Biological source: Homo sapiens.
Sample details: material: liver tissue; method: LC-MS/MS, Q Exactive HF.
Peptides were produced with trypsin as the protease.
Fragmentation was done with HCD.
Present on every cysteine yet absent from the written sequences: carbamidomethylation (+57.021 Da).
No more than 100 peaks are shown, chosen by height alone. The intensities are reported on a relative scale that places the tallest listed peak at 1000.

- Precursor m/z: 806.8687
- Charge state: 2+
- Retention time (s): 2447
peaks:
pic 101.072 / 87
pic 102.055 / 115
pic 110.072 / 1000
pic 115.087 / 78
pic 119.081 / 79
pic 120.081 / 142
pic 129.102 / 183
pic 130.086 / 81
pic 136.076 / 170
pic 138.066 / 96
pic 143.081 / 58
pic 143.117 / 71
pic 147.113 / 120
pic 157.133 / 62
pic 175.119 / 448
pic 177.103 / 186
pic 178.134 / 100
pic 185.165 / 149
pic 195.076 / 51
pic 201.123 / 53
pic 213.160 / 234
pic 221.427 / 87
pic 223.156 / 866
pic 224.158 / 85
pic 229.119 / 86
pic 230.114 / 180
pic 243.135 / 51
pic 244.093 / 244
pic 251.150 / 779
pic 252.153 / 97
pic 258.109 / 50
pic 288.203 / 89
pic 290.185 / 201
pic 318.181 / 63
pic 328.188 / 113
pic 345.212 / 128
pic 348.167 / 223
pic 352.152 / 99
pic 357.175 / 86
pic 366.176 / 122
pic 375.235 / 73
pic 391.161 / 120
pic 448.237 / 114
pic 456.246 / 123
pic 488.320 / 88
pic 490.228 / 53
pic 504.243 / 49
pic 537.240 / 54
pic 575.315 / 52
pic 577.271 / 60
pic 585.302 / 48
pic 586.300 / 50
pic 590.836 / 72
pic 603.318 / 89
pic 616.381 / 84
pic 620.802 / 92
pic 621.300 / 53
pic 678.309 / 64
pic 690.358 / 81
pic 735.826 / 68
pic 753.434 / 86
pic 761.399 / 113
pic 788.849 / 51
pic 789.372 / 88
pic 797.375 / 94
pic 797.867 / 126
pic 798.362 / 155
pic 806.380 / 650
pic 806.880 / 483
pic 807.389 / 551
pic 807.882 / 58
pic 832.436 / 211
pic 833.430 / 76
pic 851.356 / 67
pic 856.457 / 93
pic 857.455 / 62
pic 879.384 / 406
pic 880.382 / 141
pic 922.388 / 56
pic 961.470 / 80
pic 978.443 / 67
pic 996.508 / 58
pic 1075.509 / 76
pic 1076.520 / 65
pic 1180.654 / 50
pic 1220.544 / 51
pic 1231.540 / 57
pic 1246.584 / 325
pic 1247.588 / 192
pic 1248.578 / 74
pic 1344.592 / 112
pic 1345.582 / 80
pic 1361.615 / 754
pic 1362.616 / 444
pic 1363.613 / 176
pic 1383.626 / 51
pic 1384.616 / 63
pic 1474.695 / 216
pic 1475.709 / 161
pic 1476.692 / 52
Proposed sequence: HLDGNNEAALECLR selected as M+1 (confidence 0.90)
Mods: only the fixed ones
Elemental formula: C65H106N22O24S
Calculated monoisotopic mass: 1610.7471 Da
Intensity explained: 60%
Backbone bonds with an ion: 12 of 13
Protein: Interferon-induced protein with tetratricopeptide repeats 3 (IFIT3, O14879)
Organism: Homo sapiens
Residues whose order the peaks leave open: G4-N5
Ion assignments:
m/z 110.07: imm(H)
m/z 223.16: a2
m/z 251.15: b2
m/z 1361.62: y12
m/z 806.38: precursor++
m/z 806.88: precursor++ isotope
m/z 175.12: y1
m/z 1362.62: y12 isotope
m/z 1246.58: y11
m/z 244.09: internal NE
m/z 348.17: b3-H2O
m/z 1474.70: y13
m/z 832.44: y7
m/z 1247.59: y11 isotope
m/z 1363.61: y12 2nd isotope
m/z 1475.71: y13 isotope
m/z 798.36: precursor-NH3++ isotope
m/z 797.87: precursor-NH3++
m/z 366.18: b3
m/z 102.06: imm(E)
m/z 448.24: y3
m/z 761.40: y6
m/z 1344.59: y12-NH3
m/z 252.15: b2 isotope
m/z 797.38: precursor-H2O++
m/z 288.20: y2
m/z 229.12: internal LD
m/z 224.16: a2 isotope
m/z 690.36: y5
m/z 961.47: y8
m/z 115.09: internal AA-CO
m/z 1075.51: y9
m/z 851.36: b8
m/z 1076.52: y9 isotope
m/z 577.27: y4
m/z 143.08: internal AA
m/z 922.39: b9
m/z 537.24: b5
m/z 201.12: internal LD-CO
m/z 243.14: internal LE